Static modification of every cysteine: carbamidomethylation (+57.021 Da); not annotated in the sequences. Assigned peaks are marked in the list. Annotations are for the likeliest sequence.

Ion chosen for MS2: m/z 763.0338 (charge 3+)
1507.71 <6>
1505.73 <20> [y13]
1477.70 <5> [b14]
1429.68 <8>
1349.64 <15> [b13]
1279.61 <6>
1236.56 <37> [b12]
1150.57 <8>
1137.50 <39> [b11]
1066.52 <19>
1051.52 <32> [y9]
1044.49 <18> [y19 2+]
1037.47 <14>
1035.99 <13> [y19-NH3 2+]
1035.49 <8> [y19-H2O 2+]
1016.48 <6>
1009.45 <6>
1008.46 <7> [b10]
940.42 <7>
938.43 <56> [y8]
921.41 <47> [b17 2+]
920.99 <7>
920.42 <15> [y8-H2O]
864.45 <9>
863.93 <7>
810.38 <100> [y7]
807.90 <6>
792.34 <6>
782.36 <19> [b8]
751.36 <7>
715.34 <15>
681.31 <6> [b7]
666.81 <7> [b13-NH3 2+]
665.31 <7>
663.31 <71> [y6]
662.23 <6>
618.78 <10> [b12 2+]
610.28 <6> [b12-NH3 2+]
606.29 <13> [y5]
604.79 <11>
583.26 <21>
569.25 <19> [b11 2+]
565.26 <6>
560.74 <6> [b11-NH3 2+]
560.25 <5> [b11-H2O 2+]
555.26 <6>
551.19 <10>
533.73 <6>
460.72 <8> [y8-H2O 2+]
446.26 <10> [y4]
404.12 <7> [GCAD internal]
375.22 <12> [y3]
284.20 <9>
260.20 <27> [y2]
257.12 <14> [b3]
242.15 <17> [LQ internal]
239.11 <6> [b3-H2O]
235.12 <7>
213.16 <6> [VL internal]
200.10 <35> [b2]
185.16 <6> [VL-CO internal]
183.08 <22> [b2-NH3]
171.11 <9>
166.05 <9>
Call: AQGMGVHTPEEVLQFGCADLK (high, 99%)
Formula: C98H155N27O32S2
Calculated mass: 2286.0773 Da
Precursor error: +1.0 ppm
Bond coverage: 14 of 20
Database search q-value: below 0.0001
Neutral mass: 2286.080 Da
Order not fixed by the main ion series: A1-Q2, M4-H7, P9-E10, L20-K21

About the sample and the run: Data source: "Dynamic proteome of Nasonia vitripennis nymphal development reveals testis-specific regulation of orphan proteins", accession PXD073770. Species: Nasonia vitripennis. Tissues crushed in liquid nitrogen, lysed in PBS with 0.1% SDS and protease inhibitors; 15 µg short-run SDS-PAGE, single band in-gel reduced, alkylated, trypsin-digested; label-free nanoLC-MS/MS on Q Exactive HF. Protein cleavage by trypsin. The spectra were recorded on Q Exactive HF.